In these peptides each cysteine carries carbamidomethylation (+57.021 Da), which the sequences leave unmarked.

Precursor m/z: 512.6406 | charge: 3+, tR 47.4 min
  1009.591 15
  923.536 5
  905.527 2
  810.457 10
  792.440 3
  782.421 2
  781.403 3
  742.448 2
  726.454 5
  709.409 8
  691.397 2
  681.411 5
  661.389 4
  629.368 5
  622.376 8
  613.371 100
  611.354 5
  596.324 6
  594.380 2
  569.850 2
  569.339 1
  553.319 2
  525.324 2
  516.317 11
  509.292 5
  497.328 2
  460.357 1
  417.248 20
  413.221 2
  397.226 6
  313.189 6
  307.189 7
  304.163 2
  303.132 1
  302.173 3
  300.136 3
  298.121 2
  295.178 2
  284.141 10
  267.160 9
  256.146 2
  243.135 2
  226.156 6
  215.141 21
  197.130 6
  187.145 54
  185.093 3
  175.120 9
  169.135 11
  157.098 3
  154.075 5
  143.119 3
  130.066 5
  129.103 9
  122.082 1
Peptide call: TLSPKPWIPVLER
ID confidence: 0.99
Modified residues: none
Formula: C73H118N18O18
Calculated monoisotopic mass: 1534.8871 Da
Mass error: +8.3 ppm
Bonds covered: 9 of 12
Organism: Homo sapiens
Residues whose order the peaks leave open: T1-L2, P4-K5, P6-W7
Matched peaks: [(157.098, "int(SP-CO)"), (175.120, "y1"), (185.093, "int(SP)"), (187.145, "a2"), (197.130, "b2-H2O"), (215.141, "b2"), (226.156, "int(PK)"), (243.135, "int(LE)"), (256.146, "int(PW-CO)"), (284.141, "int(PW)"), (295.178, "int(SPK-H2O)"), (302.173, "b3"), (304.163, "y2"), (307.189, "y5++"), (313.189, "int(SPK)"), (397.226, "int(PWI)"), (417.248, "y3"), (509.292, "int(PKPW)"), (516.317, "y4"), (525.324, "int(KPWI)"), (613.371, "y5"), (622.376, "int(PKPWI)"), (661.389, "y11++"), (726.454, "y6"), (792.440, "b7-H2O"), (810.457, "b7"), (905.527, "b8-H2O"), (923.536, "b8"), (1009.591, "y8")]

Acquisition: Sample organism: Homo sapiens. Peptides were fragmented with HCD.